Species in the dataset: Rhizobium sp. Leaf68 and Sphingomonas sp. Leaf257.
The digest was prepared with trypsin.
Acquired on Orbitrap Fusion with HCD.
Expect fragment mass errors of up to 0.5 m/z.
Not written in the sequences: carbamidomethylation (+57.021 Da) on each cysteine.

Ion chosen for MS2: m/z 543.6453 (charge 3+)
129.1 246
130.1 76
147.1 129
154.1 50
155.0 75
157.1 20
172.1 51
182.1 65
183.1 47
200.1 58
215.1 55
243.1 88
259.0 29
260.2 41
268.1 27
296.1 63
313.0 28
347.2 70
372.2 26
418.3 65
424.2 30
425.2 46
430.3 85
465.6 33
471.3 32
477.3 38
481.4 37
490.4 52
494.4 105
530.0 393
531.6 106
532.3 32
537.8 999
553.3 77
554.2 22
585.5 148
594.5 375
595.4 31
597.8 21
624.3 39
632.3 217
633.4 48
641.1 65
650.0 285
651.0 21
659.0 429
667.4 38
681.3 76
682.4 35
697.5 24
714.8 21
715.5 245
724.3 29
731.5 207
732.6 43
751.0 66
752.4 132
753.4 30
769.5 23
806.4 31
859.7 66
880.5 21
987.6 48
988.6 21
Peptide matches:
* QALEEAGAKVTLASLK (99%)
Chemical formula: C71H125N19O24
Share of listed intensity explained: 81%
From protein: Type 1 glutamine amidotransferase (N4G62_15135, A0ABU5LUH5)
Ion assignments: 129.1 (y1-18) | 147.1 (y1) | 172.1 (a2) | 200.1 (b2) | 243.1 (y2-17) | 260.2 (y2) | 347.2 (y3) | 418.3 (y4) | 424.2 (b4-18) | 425.2 (b4-17) | 430.3 (y8(2+)) | 494.4 (y10(2+)) | 530.0 (y11(2+)) | 531.6 (y5) | 537.8 (parent-18(3+)) | 553.3 (b5-18) | 585.5 (y12-18(2+)) | 594.5 (y12(2+)) | 624.3 (b6-18) | 632.3 (y6) | 633.4 (y6 13C) | 650.0 (y13-18(2+)) | 659.0 (y13(2+)) | 681.3 (b7-18) | 715.5 (y14(2+)) | 731.5 (y7) | 732.6 (y7 13C) | 751.0 (y15(2+)) | 752.4 (b8-18) | 859.7 (y8) | 987.6 (y10) | 988.6 (y10 13C)